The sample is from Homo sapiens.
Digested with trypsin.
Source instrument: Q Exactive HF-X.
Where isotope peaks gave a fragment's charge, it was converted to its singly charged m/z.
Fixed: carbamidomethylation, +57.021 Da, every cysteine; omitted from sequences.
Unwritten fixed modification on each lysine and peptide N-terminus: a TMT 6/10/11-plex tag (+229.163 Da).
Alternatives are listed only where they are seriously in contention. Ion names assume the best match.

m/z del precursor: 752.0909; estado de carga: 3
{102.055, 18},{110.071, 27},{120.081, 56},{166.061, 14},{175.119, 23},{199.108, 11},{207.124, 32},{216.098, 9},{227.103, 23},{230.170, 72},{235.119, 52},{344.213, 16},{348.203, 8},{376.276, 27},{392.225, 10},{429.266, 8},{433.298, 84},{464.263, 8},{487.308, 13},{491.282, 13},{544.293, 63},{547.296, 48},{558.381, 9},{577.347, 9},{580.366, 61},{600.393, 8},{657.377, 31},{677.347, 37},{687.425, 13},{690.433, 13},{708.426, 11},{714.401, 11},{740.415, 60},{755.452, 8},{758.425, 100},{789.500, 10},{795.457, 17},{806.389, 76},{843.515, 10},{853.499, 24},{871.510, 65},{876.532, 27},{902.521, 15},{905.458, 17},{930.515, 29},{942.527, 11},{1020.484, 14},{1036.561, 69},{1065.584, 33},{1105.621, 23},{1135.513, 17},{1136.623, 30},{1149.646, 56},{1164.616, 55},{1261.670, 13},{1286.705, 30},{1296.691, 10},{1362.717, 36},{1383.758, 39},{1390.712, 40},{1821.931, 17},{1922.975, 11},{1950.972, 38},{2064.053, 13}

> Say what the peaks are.
175.119 y1 | 464.263 y4 | 577.347 y5 | 690.433 y6 | 789.500 y7 | 876.532 y8 | 1036.561 y9 | 1149.646 y10 | 1286.705 y11 | 1383.758 y12 | 429.266 b2 | 544.293 b3 | 657.377 b4 | 758.425 b5 | 871.510 b6 | 1105.621 b8 | 740.415 b5-H2O | 853.499 b6-H2O | 843.515 a6 | 207.124 PH-CO internal | 235.119 PH internal | 348.203 LPH internal | 110.071 immonium H | 120.081 immonium F | 230.170 tag ion

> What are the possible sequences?
- AQDITLPHLCSVLLAFAR - 99%